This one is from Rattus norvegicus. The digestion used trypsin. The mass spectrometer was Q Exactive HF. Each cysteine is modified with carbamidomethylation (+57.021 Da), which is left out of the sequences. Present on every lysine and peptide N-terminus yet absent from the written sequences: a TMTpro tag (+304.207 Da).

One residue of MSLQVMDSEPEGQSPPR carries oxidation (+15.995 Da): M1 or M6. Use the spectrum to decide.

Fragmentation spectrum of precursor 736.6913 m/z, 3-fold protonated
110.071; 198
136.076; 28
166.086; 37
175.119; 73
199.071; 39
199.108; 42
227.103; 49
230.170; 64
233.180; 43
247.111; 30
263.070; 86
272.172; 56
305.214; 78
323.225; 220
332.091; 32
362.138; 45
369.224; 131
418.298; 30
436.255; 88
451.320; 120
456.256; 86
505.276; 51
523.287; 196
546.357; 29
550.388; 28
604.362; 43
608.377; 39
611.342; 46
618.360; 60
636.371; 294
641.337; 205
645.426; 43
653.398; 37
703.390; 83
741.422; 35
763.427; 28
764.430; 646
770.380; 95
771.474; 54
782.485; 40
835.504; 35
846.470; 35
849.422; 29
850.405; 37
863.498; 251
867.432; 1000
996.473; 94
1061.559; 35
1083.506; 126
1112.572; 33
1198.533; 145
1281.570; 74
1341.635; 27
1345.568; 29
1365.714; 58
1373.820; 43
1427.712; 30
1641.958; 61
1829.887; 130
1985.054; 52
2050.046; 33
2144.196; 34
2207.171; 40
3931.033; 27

The modified residue is M6: MSLQVM(ox)DSEPEGQSPPR. Ion evidence (b3 at 636.371, b4 at 764.430 and b5 at 863.498) fits M6, not M1.

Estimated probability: 99%
Peak assignments:
175.119	y1
272.172	y2
369.224	y3
456.256	y4
641.337	y6
770.380	y7
867.432	y8
996.473	y9
1083.506	y10
1198.533	y11
1345.568	y12
436.255	b1
523.287	b2
636.371	b3
764.430	b4
863.498	b5
1341.635	b9
849.422	y8-H2O
850.405	y8-NH3
1281.570	y12-CH4SO
505.276	b2-H2O
618.360	b3-H2O
846.470	b5-NH3
1061.559	b7-CH4SO
608.377	a3
835.504	a5
199.108	int EP-CO
227.103	int EP
247.111	int VM(ox)
263.070	int M(ox)D
362.138	int VM(ox)D
305.214	intact tag